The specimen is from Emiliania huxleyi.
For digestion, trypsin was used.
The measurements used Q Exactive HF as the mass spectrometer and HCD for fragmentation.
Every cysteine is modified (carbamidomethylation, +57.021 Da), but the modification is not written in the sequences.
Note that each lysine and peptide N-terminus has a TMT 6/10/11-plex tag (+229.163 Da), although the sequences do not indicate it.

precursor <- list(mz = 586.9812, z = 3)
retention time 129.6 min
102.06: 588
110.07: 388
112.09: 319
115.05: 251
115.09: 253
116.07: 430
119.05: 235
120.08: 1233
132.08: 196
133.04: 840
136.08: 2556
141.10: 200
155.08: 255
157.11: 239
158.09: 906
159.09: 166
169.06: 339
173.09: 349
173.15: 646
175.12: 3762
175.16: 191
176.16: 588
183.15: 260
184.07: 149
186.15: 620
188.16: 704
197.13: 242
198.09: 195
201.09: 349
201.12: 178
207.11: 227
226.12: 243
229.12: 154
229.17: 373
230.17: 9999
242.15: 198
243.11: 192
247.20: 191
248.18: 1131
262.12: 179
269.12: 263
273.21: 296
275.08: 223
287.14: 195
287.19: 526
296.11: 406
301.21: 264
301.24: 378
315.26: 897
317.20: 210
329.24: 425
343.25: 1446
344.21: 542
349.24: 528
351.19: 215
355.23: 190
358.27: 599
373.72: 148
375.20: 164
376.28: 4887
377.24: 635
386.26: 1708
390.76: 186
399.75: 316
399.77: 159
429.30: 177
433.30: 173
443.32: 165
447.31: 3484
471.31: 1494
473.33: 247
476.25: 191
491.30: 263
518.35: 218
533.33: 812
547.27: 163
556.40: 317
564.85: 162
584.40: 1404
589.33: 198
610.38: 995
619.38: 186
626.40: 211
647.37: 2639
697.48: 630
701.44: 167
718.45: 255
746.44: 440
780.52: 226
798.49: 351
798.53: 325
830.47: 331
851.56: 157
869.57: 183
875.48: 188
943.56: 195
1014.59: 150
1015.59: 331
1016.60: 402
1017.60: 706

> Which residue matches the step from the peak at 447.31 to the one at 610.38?
For a gap of 163.07, the match is tyrosine (Y), with residue mass 163.06.

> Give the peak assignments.
376.28 y_1 +K
447.31 y_2 +A
610.38 y_3 +Y
287.19 b_1 +G
386.26 b_2 +V
533.33 b_3 +F
647.37 b_4 +N
746.44 b_5 +V
875.48 b_6 +E
429.30 y_2-H2O
358.27 a_2
619.38 a_4
718.45 a_5
275.08 int. GGC
102.06 immonium E
120.08 immonium F
133.04 immonium C(cam)
136.08 immonium Y
230.17 cleaved tag

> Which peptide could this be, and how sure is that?
GVFNVEGGCYAK, 99%
Apparently also in the isolation window: LQLLTAER/2 at m/z 586.86, with y_1 175.12, y_3 375.20, b_2 471.31, y_4 476.25, b_3 584.40, y_5 589.33, b_4 697.48, b_5 798.53, y_7 830.47, b_6 869.57